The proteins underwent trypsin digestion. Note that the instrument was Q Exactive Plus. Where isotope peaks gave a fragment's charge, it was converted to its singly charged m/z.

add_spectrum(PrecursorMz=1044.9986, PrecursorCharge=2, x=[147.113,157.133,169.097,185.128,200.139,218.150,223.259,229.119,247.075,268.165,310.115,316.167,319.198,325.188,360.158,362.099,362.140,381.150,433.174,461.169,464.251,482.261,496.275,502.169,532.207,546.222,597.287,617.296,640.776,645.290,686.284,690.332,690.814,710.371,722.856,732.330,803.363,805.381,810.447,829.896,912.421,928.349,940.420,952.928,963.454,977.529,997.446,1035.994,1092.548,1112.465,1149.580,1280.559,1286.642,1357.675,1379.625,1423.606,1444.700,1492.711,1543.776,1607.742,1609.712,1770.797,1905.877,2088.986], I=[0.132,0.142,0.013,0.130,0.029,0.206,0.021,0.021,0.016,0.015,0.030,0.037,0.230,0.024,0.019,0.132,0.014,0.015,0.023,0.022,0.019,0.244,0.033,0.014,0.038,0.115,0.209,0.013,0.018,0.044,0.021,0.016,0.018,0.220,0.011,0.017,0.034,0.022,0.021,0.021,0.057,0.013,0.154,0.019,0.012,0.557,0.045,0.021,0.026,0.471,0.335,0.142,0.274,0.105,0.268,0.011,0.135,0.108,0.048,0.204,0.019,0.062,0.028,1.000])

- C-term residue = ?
  Lysine (K)

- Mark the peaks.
  y1 at 147.113, y2 at 218.150, y3 at 319.198, y4 at 482.261, y5 at 597.287, y6 at 710.371, y9 at 977.529, y10 at 1092.548, y11 at 1149.580, y12 at 1286.642, y13 at 1357.675, y14 at 1444.700, y14^2 at 722.856, y15 at 1543.776, y16^2 at 829.896, y18^2 at 952.928, b2 at 185.128, b3 at 316.167, b5 at 546.222, b6 at 645.290, b7 at 732.330, b8 at 803.363, b9 at 940.420, b10 at 997.446, b11 at 1112.465, b13 at 1280.559, b13^2 at 640.776, b14 at 1379.625, b15 at 1492.711, b16 at 1607.742, b17 at 1770.797, y2-H2O at 200.139, y4-H2O at 464.251, a2 at 157.133, a6 at 617.296, a9 at 912.421, parent-H2O^2 at 1035.994, parent at 2088.986, int. PA at 169.097, int. ID at 229.119, int. MD at 247.075, int. PAV at 268.165, int. HGD at 310.115, int. IMD at 360.158, int. MDD at 362.099, int. AHGD at 381.150, int. MDDV at 461.169, int. PAVID at 496.275

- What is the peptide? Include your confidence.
  AIMDDVSAHGDPAVIDYTAK
P(correct): 0.99

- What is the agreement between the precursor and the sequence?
  The calculated m/z is 1044.9990, so the error is -0.3 ppm.

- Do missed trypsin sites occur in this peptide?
  Count: 0.

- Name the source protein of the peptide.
  Histidinol dehydrogenase (hisD, A0A060HU31), residues 38 to 57.